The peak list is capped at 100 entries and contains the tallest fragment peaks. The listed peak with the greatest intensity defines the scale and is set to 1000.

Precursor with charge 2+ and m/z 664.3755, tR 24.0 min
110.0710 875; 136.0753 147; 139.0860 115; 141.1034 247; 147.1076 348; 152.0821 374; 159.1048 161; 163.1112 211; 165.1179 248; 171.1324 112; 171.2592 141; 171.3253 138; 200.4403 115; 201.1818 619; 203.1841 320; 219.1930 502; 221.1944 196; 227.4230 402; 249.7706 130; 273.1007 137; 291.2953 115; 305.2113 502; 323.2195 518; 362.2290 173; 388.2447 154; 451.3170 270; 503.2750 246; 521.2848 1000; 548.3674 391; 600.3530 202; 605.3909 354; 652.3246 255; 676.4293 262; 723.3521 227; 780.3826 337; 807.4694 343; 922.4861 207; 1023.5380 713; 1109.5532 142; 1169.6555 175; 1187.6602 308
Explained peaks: 451.3170 (y1+ +K(itraq8)); 548.3674 (y2+ +P); 605.3909 (y3+ +G); 676.4293 (y4+ +A); 807.4694 (y5+ +M); 922.4861 (y6+ +D); 521.2848 (b2+ +(itraq8)-TD); 652.3246 (b3+ +M); 723.3521 (b4+ +A); 780.3826 (b5+ +G); 503.2750 (b2-H2O+); 305.2113 (tag ion)
ID: (itraq8)-TDMAGPK(itraq8)
Confidence: 0.99
Calculated mass: 1326.7427 Da
Mass error: -4.7 ppm
Bond coverage: 6 of 6
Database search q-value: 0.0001
Species: Capra hircus
Observed mass: 1326.736 Da
Stretches of unproven order: none

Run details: The origin of the sample is Capra hircus. Experimental condition: strain: Anhui white goat; material: ovary; itraq mix: prepubertal and pubertal ovaries. Proteolysis was carried out with trypsin. These spectra were measured on Q Exactive HF.